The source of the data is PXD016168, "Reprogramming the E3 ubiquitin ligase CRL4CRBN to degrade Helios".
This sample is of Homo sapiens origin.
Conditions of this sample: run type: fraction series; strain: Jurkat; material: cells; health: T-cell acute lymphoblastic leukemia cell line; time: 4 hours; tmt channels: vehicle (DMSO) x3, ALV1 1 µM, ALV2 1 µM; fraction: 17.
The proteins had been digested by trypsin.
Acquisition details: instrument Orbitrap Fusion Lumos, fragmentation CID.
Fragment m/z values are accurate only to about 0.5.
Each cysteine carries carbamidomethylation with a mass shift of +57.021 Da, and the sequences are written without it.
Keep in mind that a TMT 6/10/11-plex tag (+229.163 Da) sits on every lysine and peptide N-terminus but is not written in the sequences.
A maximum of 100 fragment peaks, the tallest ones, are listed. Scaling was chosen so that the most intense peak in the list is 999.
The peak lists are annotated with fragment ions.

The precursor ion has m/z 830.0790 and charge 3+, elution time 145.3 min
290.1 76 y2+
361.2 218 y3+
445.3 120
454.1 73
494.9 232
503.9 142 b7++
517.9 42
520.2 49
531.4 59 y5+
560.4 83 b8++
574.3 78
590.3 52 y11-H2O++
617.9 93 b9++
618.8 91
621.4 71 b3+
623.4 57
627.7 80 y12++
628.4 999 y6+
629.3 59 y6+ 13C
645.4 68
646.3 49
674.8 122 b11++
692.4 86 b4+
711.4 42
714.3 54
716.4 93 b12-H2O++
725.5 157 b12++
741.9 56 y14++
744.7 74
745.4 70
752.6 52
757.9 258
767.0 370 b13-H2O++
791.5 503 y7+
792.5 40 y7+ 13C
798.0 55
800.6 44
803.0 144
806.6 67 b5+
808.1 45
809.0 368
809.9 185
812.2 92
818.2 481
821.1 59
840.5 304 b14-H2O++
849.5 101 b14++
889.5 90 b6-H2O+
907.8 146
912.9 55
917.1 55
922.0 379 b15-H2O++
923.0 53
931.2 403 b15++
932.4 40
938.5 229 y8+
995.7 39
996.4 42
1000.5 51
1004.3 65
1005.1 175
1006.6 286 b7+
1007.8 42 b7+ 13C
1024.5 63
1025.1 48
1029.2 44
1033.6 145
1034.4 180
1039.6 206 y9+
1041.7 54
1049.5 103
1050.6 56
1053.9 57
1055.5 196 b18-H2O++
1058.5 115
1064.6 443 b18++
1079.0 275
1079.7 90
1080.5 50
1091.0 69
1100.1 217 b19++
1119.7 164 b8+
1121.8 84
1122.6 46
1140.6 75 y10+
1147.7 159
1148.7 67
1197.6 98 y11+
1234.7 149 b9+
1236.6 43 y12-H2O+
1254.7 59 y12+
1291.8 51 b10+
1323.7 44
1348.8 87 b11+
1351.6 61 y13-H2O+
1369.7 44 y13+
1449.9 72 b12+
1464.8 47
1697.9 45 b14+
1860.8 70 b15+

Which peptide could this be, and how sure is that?
- DLYANTVLS[Formyl]GGTTM[Oxidation]YPGIADR, probability 90%

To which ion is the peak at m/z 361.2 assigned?
That peak, m/z 361.2, is y3+: the last 3 residues (ADR), charge 1+.

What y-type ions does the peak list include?
y2, y3, y5, y6, y7, y8, y9, y10, y11, y12, y13 and y14.